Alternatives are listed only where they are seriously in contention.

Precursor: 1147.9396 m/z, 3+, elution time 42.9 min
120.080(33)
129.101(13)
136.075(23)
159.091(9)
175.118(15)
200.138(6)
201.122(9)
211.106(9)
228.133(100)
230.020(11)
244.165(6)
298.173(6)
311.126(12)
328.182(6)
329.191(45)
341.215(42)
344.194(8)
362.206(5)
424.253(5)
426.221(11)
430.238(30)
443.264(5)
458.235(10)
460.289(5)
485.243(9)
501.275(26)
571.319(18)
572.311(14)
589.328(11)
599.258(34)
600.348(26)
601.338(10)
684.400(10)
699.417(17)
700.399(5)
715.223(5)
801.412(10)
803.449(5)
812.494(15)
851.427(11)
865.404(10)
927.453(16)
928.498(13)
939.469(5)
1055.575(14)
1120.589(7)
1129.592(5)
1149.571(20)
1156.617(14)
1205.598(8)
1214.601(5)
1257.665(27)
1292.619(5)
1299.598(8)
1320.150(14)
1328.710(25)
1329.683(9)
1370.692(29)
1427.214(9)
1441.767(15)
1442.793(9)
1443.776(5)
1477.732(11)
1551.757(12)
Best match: LNIFTITGGVQYQEHADILATTQDIVVATPGR
Certainty: near certain
PTMs: none
Elemental formula: C153H245N41O49
Theoretical neutral mass: 3440.7940 Da
Explained intensity: 66%
Bonds covered: 18 of 31
Order not fixed by the main ion series: L1-N2, F4-T5, G8-Q11, Y12-H15, A16-L19, Q23-D24, P30-G31
Annotation: 175.118 y1; 329.191 y3; 430.238 y4; 501.275 y5; 600.348 y6; 699.417 y7; 812.494 y8; 1055.575 y10; 1156.617 y11; 1257.665 y12; 1328.710 y13; 1149.571 y21++; 1320.150 y25++; 1370.692 y26++; 1427.214 y27++; 228.133 b2; 341.215 b3; 589.328 b5; 851.427 b15++; 211.106 b2-NH3; 571.319 b5-H2O; 572.311 b5-NH3; 684.400 b6-H2O; 200.138 a2; 328.182 int. DIV; 344.194 int. IFT-H2O; 362.206 int. IFT; 120.080 imm(F); 136.075 imm(Y)

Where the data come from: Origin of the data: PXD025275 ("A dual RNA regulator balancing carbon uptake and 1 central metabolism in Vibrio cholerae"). The sample is from Vibrio cholerae O1 biovar El Tor str. N16961. Enzyme used for proteolysis: trypsin. Instrument: Q Exactive Plus; fragmentation: HCD.